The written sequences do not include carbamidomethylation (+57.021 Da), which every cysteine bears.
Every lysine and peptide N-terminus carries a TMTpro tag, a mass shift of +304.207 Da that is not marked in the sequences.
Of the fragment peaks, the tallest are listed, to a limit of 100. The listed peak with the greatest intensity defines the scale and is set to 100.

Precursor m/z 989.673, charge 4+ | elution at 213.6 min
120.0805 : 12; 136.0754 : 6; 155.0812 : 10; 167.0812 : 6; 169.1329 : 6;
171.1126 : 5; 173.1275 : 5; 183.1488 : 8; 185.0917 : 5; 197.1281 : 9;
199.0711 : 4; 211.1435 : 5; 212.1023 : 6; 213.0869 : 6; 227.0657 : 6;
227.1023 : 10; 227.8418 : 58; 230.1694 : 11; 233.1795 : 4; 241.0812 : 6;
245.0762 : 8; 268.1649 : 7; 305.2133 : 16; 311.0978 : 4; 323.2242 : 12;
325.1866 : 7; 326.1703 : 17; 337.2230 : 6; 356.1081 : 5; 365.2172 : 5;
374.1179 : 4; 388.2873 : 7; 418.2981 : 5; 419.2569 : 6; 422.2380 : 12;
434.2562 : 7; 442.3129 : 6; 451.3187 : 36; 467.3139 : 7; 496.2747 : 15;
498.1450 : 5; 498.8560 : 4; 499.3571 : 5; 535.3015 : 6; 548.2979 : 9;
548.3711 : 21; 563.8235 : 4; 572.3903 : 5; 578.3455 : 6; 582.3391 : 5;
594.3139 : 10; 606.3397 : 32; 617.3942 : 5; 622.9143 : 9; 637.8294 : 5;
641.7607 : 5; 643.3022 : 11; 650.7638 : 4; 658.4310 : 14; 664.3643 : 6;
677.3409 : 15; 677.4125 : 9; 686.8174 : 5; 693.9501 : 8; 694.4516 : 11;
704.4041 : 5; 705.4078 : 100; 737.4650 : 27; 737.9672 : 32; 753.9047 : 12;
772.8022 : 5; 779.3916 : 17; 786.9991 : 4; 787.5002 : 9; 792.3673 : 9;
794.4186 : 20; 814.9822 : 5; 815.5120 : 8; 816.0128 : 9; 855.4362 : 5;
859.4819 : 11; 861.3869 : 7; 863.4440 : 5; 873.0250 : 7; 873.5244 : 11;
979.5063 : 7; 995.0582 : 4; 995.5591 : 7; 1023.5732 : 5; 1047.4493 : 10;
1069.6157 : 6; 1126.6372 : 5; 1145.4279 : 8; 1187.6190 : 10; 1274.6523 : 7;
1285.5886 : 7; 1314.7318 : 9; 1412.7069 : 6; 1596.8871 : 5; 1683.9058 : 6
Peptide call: NEEDS[+79.9663]EGS[+79.9663]S[+79.9663]DEDEDEDGVSAATFLKK
ID confidence: 98%
Calculated monoisotopic mass: 3954.6680 Da | Explained intensity: 31% | Bond coverage: 17 of 25
Assigned peaks:
451.3187: y1
442.3129: y2++
498.8560: y3++
572.3903: y4++
622.9143: y5++
658.4310: y6++
693.9501: y7++
737.4650: y8++
786.9991: y9++
815.5120: y10++
873.0250: y11++
995.0582: y13++
419.2569: b1
548.2979: b2
677.3409: b3
792.3673: b4
1145.4279: b7
861.3869: b5-H3PO4
1047.4493: b7-H3PO4
356.1081: EED-H2O internal
374.1179: EED internal
120.0805: Imm-F
305.2133: intact tag
499.3571: y3++ iso1
694.4516: y7++ iso1
737.9672: y8++ iso1
816.0128: y10++ iso1
873.5244: y11++ iso1
995.5591: y13++ iso1

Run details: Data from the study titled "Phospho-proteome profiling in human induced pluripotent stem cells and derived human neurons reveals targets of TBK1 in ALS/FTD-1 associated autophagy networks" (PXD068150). The material is from Homo sapiens. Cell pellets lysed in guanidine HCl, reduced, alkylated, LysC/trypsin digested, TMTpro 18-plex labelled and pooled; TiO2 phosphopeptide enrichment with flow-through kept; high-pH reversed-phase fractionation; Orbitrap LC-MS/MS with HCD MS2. The sample: method: TMTpro 18-plex, Orbitrap HCD MS2. For digestion, trypsin was used. Fragmentation | HCD.